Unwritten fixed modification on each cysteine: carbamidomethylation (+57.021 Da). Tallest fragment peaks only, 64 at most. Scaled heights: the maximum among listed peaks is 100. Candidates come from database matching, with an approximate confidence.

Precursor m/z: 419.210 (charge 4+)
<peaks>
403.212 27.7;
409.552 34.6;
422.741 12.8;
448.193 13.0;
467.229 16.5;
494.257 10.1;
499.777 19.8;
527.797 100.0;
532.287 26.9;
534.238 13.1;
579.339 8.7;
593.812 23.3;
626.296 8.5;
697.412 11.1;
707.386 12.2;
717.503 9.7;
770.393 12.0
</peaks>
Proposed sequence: M(ox)KGDYHRYLAEFK - 0.90
Mods: oxidation on M1
Calculated monoisotopic mass: 1672.8032 Da
Explained intensity: 30%
Bonds covered: 5 of 12
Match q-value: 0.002
Precursor neutral mass: 1672.811 Da
Order taken from the database: M1-D4, H6-Y8, E11-K13
Peaks accounted for: y4 494.257, y8++ 532.287, y9+++ 409.552, b4 448.193, b8++ 534.238, b10++ 626.296

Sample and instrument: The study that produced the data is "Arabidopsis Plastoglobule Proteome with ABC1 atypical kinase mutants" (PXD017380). Material from Arabidopsis thaliana was analysed. Sample conditions: strain: Col-0; time: 2.5 weeks growth; medium: soil, 16 hour photoperiod. The digest was prepared with trypsin. Source instrument: Q Exactive.